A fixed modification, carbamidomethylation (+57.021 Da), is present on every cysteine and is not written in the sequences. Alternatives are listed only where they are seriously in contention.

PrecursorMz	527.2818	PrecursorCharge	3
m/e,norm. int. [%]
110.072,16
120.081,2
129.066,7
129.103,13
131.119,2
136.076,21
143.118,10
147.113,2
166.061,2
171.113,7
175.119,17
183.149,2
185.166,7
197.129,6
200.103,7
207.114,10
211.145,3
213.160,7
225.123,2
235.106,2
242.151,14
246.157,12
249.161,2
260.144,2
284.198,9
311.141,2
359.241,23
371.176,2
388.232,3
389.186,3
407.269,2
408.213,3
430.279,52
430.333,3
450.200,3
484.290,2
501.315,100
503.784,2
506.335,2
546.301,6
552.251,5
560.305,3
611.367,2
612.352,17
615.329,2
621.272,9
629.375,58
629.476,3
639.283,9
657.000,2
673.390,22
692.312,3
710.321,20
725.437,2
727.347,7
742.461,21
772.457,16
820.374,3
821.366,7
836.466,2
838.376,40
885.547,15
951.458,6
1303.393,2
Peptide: KMEYSAQLQAALAR
Estimated probability: 0.99
Chemical formula: C68H114N20O21S; Monoisotopic mass: 1578.8188 Da; Precursor mass error: +3.0 ppm; Protein's organism: Homo sapiens
Matched peaks:
y5	501.315
y6	629.375
y4	430.279
b7	838.376
y3	359.241
immonium Y	136.076
y7	742.461
b6	710.321
y1	175.119
y6-NH3	612.352
int(QL)	242.151
y2	246.157
b5	639.283
b5-H2O	621.272
int(AQ)	200.103
b8	951.458
b4	552.251
b6-H2O	692.312
b3	389.186
b7-H2O	820.374
int(YSAQ)	450.200
y7-NH3	725.437
b5-H2O^2+	311.141
b2	260.144
b3-H2O	371.176
y5-NH3	484.290

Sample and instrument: The sample derives from Homo sapiens. Fragmented using HCD.